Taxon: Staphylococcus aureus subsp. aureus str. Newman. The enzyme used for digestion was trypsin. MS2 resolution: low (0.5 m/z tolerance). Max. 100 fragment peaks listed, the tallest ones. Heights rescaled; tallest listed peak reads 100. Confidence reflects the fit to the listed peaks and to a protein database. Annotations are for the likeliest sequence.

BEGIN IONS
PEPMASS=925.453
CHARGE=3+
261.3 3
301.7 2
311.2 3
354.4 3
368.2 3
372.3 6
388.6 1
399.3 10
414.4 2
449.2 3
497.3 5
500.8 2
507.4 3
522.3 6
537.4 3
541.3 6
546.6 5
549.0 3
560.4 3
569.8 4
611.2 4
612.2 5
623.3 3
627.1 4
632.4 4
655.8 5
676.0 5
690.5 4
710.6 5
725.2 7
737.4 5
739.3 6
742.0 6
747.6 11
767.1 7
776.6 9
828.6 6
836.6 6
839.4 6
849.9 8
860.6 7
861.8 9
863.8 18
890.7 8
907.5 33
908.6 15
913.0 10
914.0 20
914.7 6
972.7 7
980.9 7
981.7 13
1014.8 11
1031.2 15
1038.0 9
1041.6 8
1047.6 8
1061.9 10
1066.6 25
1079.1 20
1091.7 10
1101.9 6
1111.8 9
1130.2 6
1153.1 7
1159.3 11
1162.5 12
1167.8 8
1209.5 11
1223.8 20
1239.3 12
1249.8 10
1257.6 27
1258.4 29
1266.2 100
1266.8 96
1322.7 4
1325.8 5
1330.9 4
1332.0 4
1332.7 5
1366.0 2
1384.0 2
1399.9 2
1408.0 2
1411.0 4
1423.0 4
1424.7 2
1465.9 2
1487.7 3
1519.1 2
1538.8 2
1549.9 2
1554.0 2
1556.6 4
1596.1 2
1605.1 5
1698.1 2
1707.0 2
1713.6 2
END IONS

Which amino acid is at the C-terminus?
Lysine, symbol K.

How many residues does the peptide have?
The peptide is 25 residues long.

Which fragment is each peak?
1266.2 [b23^2], 914.0 [b17^2], 1079.1 [b20^2], 863.8 [b16^2], 1162.5 [y10-H2O], 1209.5 [b22^2], 747.6 [y6], 1014.8 [b19^2], 849.9 [y22^3], 1041.6 [b10], 1332.7 [b13-H2O], 676.0 [b13^2], 569.8 [b11^2], 368.2 [b5-H2O], 1424.7 [y12]

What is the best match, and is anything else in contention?
GIGASLQHYNPLVDEMTSNEFNIPK
Reliability: near certain, 99%